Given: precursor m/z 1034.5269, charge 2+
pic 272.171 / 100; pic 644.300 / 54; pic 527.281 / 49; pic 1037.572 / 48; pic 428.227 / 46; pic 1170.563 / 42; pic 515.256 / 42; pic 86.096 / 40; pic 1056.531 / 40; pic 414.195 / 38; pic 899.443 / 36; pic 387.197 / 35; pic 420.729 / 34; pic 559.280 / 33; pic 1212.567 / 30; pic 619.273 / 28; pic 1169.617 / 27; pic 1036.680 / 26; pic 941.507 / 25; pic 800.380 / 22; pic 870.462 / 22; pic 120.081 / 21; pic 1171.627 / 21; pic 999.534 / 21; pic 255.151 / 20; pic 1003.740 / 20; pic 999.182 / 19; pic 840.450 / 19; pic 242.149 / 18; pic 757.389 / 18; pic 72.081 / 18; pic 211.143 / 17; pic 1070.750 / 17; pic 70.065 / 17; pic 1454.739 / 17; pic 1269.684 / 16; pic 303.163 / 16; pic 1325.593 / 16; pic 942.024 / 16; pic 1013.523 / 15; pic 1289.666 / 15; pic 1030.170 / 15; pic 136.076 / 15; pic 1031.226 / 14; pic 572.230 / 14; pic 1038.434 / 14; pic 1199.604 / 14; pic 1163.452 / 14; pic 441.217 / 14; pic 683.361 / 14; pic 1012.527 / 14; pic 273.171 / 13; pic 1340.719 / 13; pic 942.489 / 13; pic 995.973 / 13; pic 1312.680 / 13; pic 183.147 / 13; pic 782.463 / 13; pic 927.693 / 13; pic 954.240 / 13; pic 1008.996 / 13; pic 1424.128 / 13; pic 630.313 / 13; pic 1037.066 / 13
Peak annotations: immonium P 70.07, immonium V 72.08, immonium L/I 86.10, int. QI 242.15, y2 272.17, y3 387.20, b4 414.20, y4 515.26, b5 527.28, y5 644.30, y6 757.39, b8 800.38, y7 870.46, b9 899.44, y8 941.51, b10 1012.53, b10 M+1 1013.52, y9 1056.53, y10 1169.62, y13 1454.74
Possible sequences: {"VADQISDAVLDALLEQDPR": 0.99}
PTMs: none | Elemental formula: C88H146N24O33 | Precursor error: -4.4 ppm | Bond coverage: 13 of 18 | Protein: S-adenosylmethionine synthase (metK, G4SUH1) | Location: 20-38

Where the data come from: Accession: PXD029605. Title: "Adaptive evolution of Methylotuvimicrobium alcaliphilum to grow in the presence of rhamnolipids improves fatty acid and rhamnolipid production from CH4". The analysed material came from Methylotuvimicrobium alcaliphilum 20Z. The study asks how a Methylotuvimicrobium alcaliphilum strain adapted by laboratory evolution to tolerate rhamnolipids differs from its parent when grown on methane without rhamnolipids. The wild-type and adapted (DASS) strains were grown in triplicate in Pi medium under methane–air, and cells were harvested at 24 and 48 h for whole-proteome analysis. Proteomic results were combined with metabolite and fatty acid measurements. Proteolysis was carried out with trypsin. Mass spectrometer used: 6550 iFunnel Q-TOF LC/MS.